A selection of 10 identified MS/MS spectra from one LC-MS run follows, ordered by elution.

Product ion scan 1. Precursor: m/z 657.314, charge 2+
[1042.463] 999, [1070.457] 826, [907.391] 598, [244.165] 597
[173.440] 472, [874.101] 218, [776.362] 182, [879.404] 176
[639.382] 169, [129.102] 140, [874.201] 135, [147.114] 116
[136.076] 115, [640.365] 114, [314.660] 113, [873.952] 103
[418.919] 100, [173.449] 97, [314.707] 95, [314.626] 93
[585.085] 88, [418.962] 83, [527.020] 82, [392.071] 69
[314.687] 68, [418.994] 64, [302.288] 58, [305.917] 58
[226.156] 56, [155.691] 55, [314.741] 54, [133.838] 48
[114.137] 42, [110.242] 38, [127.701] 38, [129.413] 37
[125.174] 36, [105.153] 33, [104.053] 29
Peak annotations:
  104.053 imm M
  129.102 y1-H2O
  136.076 imm Y
  147.114 y1
  226.156 y2-H2O
  244.165 y2
  776.362 b7
  879.404 a8
  907.391 b8
  1042.463 a9
  1070.457 b9
Rank 1: NTSRESTMYPK (prob. 0.90)

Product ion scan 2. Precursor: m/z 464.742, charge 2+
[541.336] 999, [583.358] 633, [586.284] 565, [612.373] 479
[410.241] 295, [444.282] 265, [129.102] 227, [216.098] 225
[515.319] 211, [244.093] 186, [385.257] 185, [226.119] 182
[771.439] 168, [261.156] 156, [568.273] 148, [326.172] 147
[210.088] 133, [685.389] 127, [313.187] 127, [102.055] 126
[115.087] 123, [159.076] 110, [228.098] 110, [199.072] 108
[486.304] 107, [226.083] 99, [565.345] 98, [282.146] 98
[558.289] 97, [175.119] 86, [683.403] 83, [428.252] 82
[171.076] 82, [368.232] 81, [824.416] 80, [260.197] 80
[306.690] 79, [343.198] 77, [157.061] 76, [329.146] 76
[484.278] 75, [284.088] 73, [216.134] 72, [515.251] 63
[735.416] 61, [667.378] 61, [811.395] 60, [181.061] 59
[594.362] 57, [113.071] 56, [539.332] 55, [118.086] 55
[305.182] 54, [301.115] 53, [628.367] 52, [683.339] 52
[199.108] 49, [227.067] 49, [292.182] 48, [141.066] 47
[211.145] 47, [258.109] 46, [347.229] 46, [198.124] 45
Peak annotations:
  102.055 imm E
  216.098 a2
  226.083 b2-H2O
  227.067 b2-NH3
  244.093 b2
  260.197 y2
  282.146 int(SPP)
  284.088 b3-NH3
  301.115 b3
  313.187 int(PSK)
  343.198 y7++
  347.229 y3
  410.241 int(PPSK)
  444.282 y4
  541.336 y5
  628.367 y6
  667.378 y7-H2O
  685.389 y7
Rank 1: NEGSPPSKI (prob. 0.99)
Probably mixed in: ASSTPTPIR, 2+, precursor 465.26. Ions: b2 159.076, y1 175.119, y3 385.257, y4 486.304, y5 583.358, y7 771.439

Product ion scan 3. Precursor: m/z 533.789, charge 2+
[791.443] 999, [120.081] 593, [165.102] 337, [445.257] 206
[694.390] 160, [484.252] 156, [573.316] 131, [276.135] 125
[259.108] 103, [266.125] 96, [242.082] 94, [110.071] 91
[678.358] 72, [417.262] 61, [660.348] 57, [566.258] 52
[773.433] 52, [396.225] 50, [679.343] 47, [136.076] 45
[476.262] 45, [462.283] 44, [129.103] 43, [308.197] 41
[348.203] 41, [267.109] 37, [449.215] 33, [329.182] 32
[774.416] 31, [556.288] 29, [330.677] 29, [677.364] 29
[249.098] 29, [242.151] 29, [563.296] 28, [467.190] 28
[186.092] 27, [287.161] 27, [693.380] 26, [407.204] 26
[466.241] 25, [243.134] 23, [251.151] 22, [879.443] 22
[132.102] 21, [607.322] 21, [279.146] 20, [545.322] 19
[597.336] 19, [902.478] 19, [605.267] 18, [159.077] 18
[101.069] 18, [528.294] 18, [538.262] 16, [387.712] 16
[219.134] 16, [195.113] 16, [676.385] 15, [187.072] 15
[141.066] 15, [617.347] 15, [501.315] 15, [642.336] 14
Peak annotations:
  110.071 imm H
  120.081 imm F
  132.102 y1
  195.113 int(PP)
  219.134 y2
  251.151 int(IH)
  259.108 b2-NH3
  266.125 int(HQ)
  276.135 b2
  308.197 int(PPI)
  329.182 y3-H2O
  348.203 int(PIH)
  387.712 y7-NH3++
  396.225 y7++
  445.257 int(PPIH)
  466.241 y4-H2O
  476.262 int(PIHQ)
  484.252 y4
  563.296 int(PIHQS)
  573.316 int(PPIHQ)
  597.336 y5
  660.348 int(PPIHQS)
  676.385 y6-H2O
  677.364 y6-NH3
  694.390 y6
  773.433 y7-H2O
  774.416 y7-NH3
  791.443 y7
  902.478 y8-NH3
Rank 1: FQPPIHQSL (prob. 0.99)

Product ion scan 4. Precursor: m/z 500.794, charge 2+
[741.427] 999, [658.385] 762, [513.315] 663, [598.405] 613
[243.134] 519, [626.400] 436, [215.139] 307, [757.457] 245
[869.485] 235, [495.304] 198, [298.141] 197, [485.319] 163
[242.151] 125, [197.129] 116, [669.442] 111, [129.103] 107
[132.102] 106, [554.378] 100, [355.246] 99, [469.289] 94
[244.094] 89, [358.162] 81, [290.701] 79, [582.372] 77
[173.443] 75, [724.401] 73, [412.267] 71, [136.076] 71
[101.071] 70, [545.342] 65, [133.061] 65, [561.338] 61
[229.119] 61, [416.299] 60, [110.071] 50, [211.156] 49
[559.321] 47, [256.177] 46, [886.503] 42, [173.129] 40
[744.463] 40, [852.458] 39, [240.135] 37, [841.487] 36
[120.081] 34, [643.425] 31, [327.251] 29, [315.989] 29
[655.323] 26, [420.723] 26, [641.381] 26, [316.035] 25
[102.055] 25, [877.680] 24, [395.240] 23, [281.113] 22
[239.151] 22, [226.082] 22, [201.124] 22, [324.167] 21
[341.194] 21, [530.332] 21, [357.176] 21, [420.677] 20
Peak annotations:
  101.071 imm Q
  132.102 y1
  197.129 int(TI-H2O)
  201.124 int(ID-CO)
  215.139 int(TI)
  229.119 int(ID)
  239.151 b2-NH3
  242.151 y2-H2O
  243.134 y2-NH3
  244.094 int(DQ)
  256.177 b2
  327.251 a3
  355.246 b3
  357.176 y3-H2O
  358.162 y3-NH3
  395.240 b4-NH3
  412.267 b4
  485.319 a5
  495.304 b5-H2O
  513.315 b5
  598.405 a6
  626.400 b6
  724.401 b7-NH3
  741.427 b7
  841.487 a8
  852.458 b8-NH3
  869.485 b8
Rank 1: RVVGTIDQL (prob. 0.99)
Probably mixed in: LEVPSRVTV, 2+, precursor 500.30. Ions: y5 561.338, y6 658.385, y7 757.457, y8 886.503

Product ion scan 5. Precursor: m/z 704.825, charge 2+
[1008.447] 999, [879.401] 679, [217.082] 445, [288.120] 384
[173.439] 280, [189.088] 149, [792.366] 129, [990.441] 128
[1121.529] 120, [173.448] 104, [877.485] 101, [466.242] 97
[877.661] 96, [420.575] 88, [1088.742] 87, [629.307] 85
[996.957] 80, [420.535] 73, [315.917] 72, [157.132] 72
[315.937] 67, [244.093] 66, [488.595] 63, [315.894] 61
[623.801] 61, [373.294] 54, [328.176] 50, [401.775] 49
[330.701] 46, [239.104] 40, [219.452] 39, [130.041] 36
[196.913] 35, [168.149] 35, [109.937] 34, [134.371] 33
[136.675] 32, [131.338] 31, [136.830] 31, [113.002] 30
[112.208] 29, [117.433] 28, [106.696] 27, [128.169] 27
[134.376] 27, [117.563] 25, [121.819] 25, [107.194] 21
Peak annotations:
  189.088 a2
  217.082 b2
  288.120 b3
  466.242 y3
  629.307 y4
  792.366 y5
  879.401 y6
  990.441 y7-H2O
  1008.447 y7
  1121.529 y8
Rank 1: SEAIESYYQRY (prob. 0.99)

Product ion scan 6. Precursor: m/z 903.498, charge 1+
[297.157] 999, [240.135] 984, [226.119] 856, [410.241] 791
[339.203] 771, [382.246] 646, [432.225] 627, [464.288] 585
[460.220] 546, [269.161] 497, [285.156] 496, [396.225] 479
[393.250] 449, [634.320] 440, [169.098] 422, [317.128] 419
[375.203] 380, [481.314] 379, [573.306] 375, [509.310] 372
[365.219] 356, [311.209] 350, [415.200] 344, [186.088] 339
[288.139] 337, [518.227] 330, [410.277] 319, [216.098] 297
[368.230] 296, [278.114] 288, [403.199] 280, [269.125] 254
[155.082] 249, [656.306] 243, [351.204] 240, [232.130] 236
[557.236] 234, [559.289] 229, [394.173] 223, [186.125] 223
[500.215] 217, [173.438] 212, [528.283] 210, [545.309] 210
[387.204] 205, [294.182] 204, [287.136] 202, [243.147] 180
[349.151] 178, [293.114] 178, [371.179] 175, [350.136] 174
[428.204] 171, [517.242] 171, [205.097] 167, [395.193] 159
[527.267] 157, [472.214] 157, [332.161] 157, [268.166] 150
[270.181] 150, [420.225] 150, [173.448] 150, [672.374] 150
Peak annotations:
  232.130 y2
  270.181 b3
  395.193 y3
  481.314 a6
  509.310 b6
  634.320 y6
  672.374 b7
Rank 1: VLGPAAYNV (prob. 0.90)

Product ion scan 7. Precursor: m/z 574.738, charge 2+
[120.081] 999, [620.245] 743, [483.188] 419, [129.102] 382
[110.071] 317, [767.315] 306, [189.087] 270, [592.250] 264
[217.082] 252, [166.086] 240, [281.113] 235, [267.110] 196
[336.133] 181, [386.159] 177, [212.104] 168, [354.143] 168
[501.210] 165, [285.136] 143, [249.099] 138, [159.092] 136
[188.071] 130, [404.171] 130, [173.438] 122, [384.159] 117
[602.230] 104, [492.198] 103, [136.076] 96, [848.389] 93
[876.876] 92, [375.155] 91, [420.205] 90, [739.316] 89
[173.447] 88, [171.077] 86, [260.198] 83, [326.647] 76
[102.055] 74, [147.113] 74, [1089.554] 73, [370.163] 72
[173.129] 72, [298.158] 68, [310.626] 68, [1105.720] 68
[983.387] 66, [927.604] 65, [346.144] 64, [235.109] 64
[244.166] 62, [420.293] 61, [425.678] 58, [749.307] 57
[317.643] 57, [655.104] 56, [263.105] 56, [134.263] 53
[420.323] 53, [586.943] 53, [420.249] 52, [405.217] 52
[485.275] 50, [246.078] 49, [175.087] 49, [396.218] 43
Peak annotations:
  102.055 imm E
  110.071 imm H
  120.081 imm F
  166.086 y1
  189.087 a2
  217.082 b2
  249.099 int(EH-H2O)
  263.105 y2-H2O
  267.110 int(EH)
  281.113 y2
  285.136 int(HF)
  310.626 b5++
  336.133 b3-H2O
  354.143 b3
  375.155 b6-H2O++
  384.159 b6++
  386.159 int(HEH-H2O)
  404.171 int(HEH)
  425.678 b7-H2O++
  483.188 b4
  492.198 b8++
  501.210 int(HFTD)
  592.250 a5
  602.230 b5-H2O
  620.245 b5
  739.316 a6
  749.307 b6-H2O
  767.315 b6
  983.387 b8
Rank 1: SEHEHFTDF (prob. 0.99)

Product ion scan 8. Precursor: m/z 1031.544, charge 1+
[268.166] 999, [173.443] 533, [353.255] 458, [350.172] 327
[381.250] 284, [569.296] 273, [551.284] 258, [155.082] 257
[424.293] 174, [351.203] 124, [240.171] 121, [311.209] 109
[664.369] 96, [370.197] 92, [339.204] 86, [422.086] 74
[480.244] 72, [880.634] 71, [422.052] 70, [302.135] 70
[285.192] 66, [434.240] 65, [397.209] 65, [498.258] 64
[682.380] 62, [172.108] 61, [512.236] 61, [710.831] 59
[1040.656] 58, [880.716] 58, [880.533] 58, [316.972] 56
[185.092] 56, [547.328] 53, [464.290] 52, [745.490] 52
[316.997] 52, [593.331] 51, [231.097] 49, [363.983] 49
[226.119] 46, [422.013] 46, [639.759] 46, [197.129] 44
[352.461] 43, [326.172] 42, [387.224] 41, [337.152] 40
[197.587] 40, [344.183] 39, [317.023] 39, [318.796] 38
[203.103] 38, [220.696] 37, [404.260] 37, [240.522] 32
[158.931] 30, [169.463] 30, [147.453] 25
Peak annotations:
  203.103 a2
  231.097 b2
  302.135 b3
  350.172 y3
  551.284 b6-H2O
  569.296 b6
  664.369 b7-H2O
  682.380 b7
Rank 1: TEAPGLIPSF (prob. 0.90)

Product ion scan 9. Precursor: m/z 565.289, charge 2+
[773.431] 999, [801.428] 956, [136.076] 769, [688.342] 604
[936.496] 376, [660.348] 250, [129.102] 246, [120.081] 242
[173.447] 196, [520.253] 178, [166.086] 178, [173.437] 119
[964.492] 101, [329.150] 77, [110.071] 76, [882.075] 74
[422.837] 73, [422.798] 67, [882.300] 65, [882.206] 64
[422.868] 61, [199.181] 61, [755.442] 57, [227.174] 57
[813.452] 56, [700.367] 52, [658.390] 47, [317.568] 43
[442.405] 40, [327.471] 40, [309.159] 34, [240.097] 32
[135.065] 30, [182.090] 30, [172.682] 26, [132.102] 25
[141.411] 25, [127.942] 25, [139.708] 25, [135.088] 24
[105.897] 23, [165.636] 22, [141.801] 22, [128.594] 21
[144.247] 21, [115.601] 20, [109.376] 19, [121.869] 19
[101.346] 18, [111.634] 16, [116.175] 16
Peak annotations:
  120.081 imm F
  136.076 imm Y
  166.086 y1
  309.159 b5++
  329.150 y2
  520.253 b4
  660.348 a6
  688.342 b6
  773.431 a7
  801.428 b7
  936.496 a8
  964.492 b8
Rank 1: FRSEPALYF (prob. 0.98)

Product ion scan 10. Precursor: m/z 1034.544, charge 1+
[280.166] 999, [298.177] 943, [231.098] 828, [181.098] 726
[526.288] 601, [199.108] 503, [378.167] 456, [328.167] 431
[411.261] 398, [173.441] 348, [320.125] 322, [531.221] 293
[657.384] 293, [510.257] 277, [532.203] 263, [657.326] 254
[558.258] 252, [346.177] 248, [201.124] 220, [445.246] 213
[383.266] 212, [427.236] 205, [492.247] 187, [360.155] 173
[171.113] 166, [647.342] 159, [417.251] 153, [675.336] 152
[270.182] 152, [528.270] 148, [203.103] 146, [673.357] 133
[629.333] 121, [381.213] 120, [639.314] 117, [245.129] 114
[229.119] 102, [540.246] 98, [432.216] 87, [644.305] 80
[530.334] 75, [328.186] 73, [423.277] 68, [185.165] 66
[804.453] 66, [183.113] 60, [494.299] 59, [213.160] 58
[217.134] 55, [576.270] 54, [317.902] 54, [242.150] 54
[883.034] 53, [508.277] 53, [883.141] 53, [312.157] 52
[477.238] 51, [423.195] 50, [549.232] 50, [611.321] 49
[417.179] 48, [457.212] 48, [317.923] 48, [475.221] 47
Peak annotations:
  203.103 a2
  229.119 y2-H2O
  231.098 b2
  378.167 b3
  457.212 b4-H2O
  475.221 b4
  558.258 b5-H2O
  576.270 b5
  647.342 a6
  657.326 b6-H2O
  657.384 y6
  675.336 b6
  804.453 y7
Rank 1: TEFPTVLDI (prob. 0.99)

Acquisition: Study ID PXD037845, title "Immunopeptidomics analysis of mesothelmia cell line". The specimen is from Homo sapiens. No protease was used to prepare these peptides. Mass spectrometer: Orbitrap Fusion.